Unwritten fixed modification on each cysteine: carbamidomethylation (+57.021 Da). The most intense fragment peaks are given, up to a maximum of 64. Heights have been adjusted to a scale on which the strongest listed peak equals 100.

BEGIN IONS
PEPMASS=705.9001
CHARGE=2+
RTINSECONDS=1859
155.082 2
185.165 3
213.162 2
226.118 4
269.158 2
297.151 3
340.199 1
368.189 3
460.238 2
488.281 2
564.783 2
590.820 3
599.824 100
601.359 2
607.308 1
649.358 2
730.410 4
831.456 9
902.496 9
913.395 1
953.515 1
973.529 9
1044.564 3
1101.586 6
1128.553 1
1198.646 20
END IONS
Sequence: IVPGAAATEIELAR
Assignment confidence: confident, 99%
Mods: none
Precursor error: -1.5 ppm
Matched intensity: 92%
Bond coverage: 10 of 13
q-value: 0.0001
Precursor neutral mass: 1409.786 Da
Order taken from the database: E11-R14
Fragment annotation: y12++ at 599.82 | y12 at 1198.65 | y8 at 902.50 | y7 at 831.46 | y9 at 973.53 | y11 at 1101.59 | y6 at 730.41 | internal PGA at 226.12 | y12-H2O++ at 590.82 | y10 at 1044.56 | a2 at 185.17 | y5 at 601.36 | y13++ at 649.36 | internal PG at 155.08 | y4 at 488.28 | b2 at 213.16

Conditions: This one is from Actinidia chinensis. Proteins were proteolysed with trypsin. The instrument in this experiment was TripleTOF 6600.